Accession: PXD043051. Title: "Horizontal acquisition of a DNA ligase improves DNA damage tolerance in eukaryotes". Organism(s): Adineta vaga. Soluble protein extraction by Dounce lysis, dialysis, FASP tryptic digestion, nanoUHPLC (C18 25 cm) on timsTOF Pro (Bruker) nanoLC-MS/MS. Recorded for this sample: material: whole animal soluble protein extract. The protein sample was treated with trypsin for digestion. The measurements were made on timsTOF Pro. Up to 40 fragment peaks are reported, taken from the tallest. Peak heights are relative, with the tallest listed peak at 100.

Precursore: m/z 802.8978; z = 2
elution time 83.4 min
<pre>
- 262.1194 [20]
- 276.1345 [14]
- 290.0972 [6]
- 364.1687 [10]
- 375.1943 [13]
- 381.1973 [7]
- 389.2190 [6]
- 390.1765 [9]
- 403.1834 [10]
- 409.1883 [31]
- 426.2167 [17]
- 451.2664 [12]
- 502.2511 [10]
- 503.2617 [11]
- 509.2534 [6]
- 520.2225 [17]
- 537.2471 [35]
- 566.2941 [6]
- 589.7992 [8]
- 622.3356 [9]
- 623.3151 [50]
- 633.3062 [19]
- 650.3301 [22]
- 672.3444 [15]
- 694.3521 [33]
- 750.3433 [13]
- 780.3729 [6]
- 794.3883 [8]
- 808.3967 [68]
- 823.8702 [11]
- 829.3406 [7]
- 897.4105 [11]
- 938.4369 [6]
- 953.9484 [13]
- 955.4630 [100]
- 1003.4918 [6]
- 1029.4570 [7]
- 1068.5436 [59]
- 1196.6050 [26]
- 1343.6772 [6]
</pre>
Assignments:
y3 +YIR	451.27
y4 +D	566.29
y5 +G	623.32
y6 +A	694.35
y7 +N	808.40
y8 +F	955.46
y9 +L	1068.54
y10 +Q	1196.61
y11 +F	1343.68
y11++	672.34
b2 +FN	262.12
b3 +F	409.19
b4 +Q	537.25
b5 +L	650.33
y8-NH3	938.44
y10-H2O++	589.80
b4-NH3	520.22
b5-NH3	633.31
b6-NH3	780.37
a4	509.25
a5	622.34
parent-NH3++	794.39
FQ internal	276.13
FQL internal	389.22
NFQ internal	390.18
NFQL internal	503.26
Proposed peptide: FNFQLFNAGDYIR (0.99)
Mods: none
Calculated mass: 1603.7783 Da
Precursor mass error: +1.7 ppm
Cleavages seen: 9 of 12
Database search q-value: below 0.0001
Order taken from the database: F1-N2, Y11-R13